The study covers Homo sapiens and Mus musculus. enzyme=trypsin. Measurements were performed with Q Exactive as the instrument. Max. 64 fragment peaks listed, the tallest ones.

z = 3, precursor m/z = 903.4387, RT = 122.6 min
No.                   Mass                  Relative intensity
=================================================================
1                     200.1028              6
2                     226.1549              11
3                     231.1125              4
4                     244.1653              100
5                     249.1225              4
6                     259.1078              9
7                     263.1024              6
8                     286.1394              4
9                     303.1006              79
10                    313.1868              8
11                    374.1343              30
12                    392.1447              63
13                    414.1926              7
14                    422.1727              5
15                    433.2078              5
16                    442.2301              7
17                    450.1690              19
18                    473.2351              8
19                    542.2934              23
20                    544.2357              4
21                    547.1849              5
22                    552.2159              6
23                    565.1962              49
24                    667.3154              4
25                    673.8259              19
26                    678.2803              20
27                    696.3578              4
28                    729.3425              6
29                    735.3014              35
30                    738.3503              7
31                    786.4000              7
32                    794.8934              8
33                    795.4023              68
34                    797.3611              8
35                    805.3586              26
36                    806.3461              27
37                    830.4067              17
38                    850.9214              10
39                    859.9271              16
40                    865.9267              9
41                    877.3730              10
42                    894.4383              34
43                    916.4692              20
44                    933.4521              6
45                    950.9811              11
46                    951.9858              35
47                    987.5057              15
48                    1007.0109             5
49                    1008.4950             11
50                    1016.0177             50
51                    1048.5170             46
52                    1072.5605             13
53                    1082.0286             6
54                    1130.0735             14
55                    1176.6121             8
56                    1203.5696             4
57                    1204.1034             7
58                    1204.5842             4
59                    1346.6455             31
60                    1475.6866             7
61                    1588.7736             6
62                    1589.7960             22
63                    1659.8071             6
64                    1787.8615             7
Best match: (ac)-MEFDLGAALEPTSQKPGVGAGHGGDPK (confidence 0.99)
PTMs: acetylation on the N-terminus | Formula: C117H182N32O40S | Share of listed intensity explained: 79% | Backbone bonds with an ion: 17 of 26 | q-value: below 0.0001 | Protein: Immortalization up-regulated protein (IMUP, Q9GZP8) | Protein positions: 1-27 | Organism: Homo sapiens | Measured neutral mass: 2707.294 Da | Residues the ladder does not order: M1-E2, P11-T12, S13-Q14, P16-G17, V18-G19, G21-H22, G23-D25, P26-K27
Interpreted peaks:
200.1028 → internal GAA
226.1549 → y2-H2O
244.1653 → y2
263.1024 → internal FD
286.1394 → internal DLG
303.1006 → b2
313.1868 → internal LGAA
374.1343 → internal EFD-H2O
392.1447 → internal EFD
422.1727 → a3
433.2078 → internal FDLG
450.1690 → b3
473.2351 → y5
542.2934 → internal PTSQK
547.1849 → b4-H2O
565.1962 → b4
667.3154 → y7
678.2803 → b5
696.3578 → y15²⁺
735.3014 → b6
738.3503 → y8
786.4000 → y17-H2O²⁺
795.4023 → y17²⁺
806.3461 → b7
850.9214 → y18-H2O²⁺
859.9271 → y18²⁺
877.3730 → b8
894.4383 → y10
916.4692 → y19²⁺
933.4521 → y11-H2O
951.9858 → y20²⁺
987.5057 → y21²⁺
1007.0109 → y22-H2O²⁺
1016.0177 → y22²⁺
1048.5170 → y12
1072.5605 → y23²⁺
1130.0735 → y24²⁺
1176.6121 → y13
1589.7960 → y17